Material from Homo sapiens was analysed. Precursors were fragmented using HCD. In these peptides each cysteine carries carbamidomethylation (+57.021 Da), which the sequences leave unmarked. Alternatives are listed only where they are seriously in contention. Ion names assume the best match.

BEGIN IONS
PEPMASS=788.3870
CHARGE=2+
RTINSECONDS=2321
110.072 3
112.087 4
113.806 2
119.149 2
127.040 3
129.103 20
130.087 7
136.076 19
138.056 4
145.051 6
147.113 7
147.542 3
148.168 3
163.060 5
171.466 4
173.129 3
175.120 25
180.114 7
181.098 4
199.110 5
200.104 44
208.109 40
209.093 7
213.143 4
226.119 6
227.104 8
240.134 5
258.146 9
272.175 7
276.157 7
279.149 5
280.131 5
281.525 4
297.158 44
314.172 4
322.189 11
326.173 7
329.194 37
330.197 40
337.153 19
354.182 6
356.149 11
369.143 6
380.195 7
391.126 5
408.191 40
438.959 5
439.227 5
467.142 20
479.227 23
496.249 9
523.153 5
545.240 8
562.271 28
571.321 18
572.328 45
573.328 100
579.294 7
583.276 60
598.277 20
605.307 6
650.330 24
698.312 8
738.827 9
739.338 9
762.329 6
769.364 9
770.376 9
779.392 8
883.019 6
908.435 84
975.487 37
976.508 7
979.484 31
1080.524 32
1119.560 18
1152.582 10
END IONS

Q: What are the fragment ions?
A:
y1-H2O: 129.103
y1-NH3: 130.087
immonium Y: 136.076
y1: 147.113
int. AQ: 200.104
b2-H2O: 208.109
b2-NH3: 209.093
b2: 226.119
y2-H2O: 258.146
y2: 276.157
b3-H2O: 279.149
b3-NH3: 280.131
b3: 297.158
int. PLD: 326.173
b4-NH3: 408.191
y3: 439.227
b5-NH3: 479.227
b5: 496.249
b6-H2O: 579.294
y5: 583.276
b7-H2O: 650.330
y6: 698.312
precursor-H2O 2+: 779.392
y8: 908.435
b10-H2O: 975.487
y9: 979.484
b11: 1080.524
b12-H2O: 1119.560

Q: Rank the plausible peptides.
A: QPAQATAPLDSGYEK
Reliability: confident

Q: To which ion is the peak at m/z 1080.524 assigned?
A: Identity of m/z 1080.524: b11 - the first 11 residues (QPAQATAPLDS), charge 1+.

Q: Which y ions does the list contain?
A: y1, y2, y3, y5, y6, y8 and y9.